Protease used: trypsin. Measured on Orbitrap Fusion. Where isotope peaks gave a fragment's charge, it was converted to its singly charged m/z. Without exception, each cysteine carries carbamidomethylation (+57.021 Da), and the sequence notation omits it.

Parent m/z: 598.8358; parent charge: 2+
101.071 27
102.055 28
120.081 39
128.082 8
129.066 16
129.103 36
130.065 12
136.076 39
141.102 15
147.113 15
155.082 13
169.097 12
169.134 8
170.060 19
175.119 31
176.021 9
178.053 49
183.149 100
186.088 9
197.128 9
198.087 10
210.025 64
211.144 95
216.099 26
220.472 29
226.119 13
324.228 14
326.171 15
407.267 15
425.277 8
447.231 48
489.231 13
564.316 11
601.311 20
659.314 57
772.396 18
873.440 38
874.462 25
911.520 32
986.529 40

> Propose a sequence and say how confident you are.
PIITLPDGSQR
Confidence in the match: secure
Close rivals: none

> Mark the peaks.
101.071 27 imm. Q
102.055 28 unassigned
120.081 39 unassigned
128.082 8 unassigned
129.066 16 unassigned
129.103 36 unassigned
130.065 12 unassigned
136.076 39 unassigned
141.102 15 unassigned
147.113 15 unassigned
155.082 13 unassigned
169.097 12 unassigned
169.134 8 unassigned
170.060 19 unassigned
175.119 31 y1+
176.021 9 unassigned
178.053 49 unassigned
183.149 100 a2+
186.088 9 unassigned
197.128 9 unassigned
198.087 10 int SQ-H2O
210.025 64 unassigned
211.144 95 b2+
216.099 26 int SQ
220.472 29 unassigned
226.119 13 unassigned
324.228 14 b3+
326.171 15 int LPD
407.267 15 b4-H2O+
425.277 8 b4+
447.231 48 y4+
489.231 13 unassigned
564.316 11 unassigned
601.311 20 unassigned
659.314 57 y6+
772.396 18 y7+
873.440 38 y8+
874.462 25 unassigned
911.520 32 unassigned
986.529 40 y9+

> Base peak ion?
That peak, m/z 183.149, is a2+: the first 2 residues (PI), charge 1+, minus CO.

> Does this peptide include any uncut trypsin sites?
No, none.

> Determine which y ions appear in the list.
y1, y4, y6, y7, y8 and y9.

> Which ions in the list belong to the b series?
b2, b3 and b4.